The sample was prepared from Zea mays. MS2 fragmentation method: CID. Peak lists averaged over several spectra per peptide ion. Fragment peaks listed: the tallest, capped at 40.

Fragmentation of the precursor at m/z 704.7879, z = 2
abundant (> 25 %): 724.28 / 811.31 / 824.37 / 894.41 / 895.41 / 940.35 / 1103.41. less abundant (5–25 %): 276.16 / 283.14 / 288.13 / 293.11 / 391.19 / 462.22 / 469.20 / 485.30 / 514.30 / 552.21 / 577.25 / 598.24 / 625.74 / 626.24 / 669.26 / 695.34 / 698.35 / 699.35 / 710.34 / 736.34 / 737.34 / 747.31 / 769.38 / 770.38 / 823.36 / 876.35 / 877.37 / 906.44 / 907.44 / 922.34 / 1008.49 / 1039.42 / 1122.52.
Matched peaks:
* 276.16 = y2 +TR
* 391.19 = y3 +D
* 462.22 = y4 +A
* 577.25 = y5 +D
* 724.28 = y6 +M(+15.99)
* 811.31 = y7 +S
* 940.35 = y8 +E
* 1103.41 = y9 +Y
* 552.21 = y9²⁺
* 625.74 = y10²⁺ +F
* 669.26 = y11²⁺ +S
* 469.20 = b4
* 598.24 = b5 +E
* 747.31 = y7-CH4SO
* 876.35 = y8-CH4SO
* 922.34 = y8-H2O
* 1039.42 = y9-CH4SO
* 288.13 = b3-H2O
* 293.11 = internal YE
* 626.24 = y10²⁺+i
* 877.37 = y8-CH4SO+i
Suggested sequence: ASFYESM(+15.99)DADTR
Conf.: firm
Modified residues: oxidation on M7
Theoretical neutral mass: 1407.5613 Da
Share of listed intensity explained: 60%
Bonds covered: 10 of 11
Species: Zea mays